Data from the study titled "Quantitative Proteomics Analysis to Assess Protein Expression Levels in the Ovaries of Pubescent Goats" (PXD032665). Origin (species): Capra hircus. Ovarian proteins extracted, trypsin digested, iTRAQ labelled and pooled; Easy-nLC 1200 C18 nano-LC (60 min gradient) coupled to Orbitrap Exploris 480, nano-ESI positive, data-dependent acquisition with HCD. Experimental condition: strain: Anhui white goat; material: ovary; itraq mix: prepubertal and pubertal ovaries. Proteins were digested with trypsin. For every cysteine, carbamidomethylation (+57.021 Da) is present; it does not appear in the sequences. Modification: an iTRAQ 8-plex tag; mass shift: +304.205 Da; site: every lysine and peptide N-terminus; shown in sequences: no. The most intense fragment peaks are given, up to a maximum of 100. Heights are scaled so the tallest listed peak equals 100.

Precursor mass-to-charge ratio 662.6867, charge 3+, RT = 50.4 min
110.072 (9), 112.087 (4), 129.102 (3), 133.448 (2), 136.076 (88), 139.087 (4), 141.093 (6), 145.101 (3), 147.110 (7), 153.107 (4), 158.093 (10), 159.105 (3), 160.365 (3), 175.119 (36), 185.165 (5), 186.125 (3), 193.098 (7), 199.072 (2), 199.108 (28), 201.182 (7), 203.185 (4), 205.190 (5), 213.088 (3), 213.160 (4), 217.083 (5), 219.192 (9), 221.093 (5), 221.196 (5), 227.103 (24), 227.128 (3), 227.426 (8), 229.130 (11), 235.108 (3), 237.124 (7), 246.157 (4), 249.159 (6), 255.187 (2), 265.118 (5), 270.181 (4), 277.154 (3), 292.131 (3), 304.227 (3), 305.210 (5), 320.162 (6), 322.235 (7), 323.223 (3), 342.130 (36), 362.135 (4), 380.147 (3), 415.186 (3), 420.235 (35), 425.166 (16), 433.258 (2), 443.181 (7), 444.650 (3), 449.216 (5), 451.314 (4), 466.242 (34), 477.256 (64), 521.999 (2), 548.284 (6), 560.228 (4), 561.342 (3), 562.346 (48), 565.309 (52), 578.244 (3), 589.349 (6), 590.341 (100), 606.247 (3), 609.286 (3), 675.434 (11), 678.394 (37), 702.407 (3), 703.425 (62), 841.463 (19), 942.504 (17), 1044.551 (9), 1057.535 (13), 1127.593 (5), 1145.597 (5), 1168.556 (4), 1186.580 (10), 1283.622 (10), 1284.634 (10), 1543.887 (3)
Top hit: DGLLPEDTYIVGYAR (prob. 99%)
Modifications: only the fixed ones; Monoisotopic mass: 1985.0413 Da; Precursor mass error: -1.5 ppm; Bonds covered: 13 of 14; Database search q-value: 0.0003; Protein match: Glucose-6-phosphate 1-dehydrogenase (G6PD, A0A452ENU2); Protein's organism: Capra hircus; Stretches of unproven order: G12-Y13
Fragment assignments:
- 112.09: immonium R-17
- 136.08: immonium Y
- 158.09: y1-17
- 175.12: y1
- 185.17: int. IV-28
- 193.10: int. GY-28
- 199.07: int. DT-18
- 199.11: int. PE-28
- 213.16: int. IV
- 217.08: int. DT
- 221.09: int. GY
- 227.10: int. PE
- 229.13: y2-17
- 235.11: int. YA
- 237.12: int. TY-28
- 246.16: y2
- 249.16: int. YI-28
- 265.12: int. TY
- 270.18: int. IVG
- 277.15: int. YI
- 292.13: int. GYA
- 305.21: intact tag
- 320.16: int. VGY
- 342.13: int. PED
- 362.14: int. DTY-18
- 380.15: int. DTY
- 420.24: b1
- 449.22: y4-17
- 466.24: y4
- 477.26: b2
- 548.28: y5-17
- 562.35: a3
- 565.31: y5
- 590.34: b3
- 675.43: a4
- 678.39: y6
- 703.43: b4
- 841.46: y7
- 942.50: y8
- 1044.55: b7
- 1057.54: y9
- 1127.59: b8-18
- 1145.60: b8
- 1168.56: y10-18
- 1186.58: y10
- 1283.62: y11
- 1284.63: y11 13C